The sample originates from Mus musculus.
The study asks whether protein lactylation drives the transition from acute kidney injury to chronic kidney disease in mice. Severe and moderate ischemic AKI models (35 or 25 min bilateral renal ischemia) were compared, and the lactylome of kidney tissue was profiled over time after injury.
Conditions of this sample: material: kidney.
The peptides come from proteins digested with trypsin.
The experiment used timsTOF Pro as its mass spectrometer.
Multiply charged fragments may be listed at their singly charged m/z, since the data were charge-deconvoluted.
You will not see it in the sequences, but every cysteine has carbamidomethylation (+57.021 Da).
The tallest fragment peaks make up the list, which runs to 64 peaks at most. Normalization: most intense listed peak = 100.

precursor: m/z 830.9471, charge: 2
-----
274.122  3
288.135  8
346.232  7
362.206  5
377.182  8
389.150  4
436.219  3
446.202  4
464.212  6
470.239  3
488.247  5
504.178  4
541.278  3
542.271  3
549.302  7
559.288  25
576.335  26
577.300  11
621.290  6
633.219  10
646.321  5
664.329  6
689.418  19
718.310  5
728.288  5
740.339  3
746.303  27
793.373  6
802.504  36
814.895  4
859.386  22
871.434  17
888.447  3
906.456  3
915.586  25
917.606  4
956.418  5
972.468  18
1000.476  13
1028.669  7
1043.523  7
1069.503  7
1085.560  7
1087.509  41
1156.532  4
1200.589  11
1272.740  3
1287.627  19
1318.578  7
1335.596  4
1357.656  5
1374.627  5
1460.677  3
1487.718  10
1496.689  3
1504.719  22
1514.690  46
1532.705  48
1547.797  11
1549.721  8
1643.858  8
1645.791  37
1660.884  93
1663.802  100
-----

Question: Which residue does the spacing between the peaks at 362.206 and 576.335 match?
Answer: The residue matching the gap of 214.129 is lysine (K) with hydroxyisobutyrylation, residue mass 214.132.

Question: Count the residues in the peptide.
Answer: Residues: 13.

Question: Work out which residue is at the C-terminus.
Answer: Lysine, written K.

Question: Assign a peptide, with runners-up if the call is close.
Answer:
* ICDDELILIK[hydroxyisobutyryl]NTK, probability 0.90

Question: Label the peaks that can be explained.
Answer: p = 1660.884, y6 = 802.504, b6 = 746.303, y4 = 576.335, y7 = 915.586, b7 = 859.386, y5 = 689.418, b8 = 972.468, y12 = 1547.797, b5 = 633.219, y8 = 1028.669, b9 = 1085.560, b6-H2O = 728.288, y3 = 362.206, a6 = 718.310, b4 = 504.178, b3 = 389.150, b2 = 274.122, y10 = 1272.740

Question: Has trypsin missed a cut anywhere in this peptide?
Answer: No missed sites.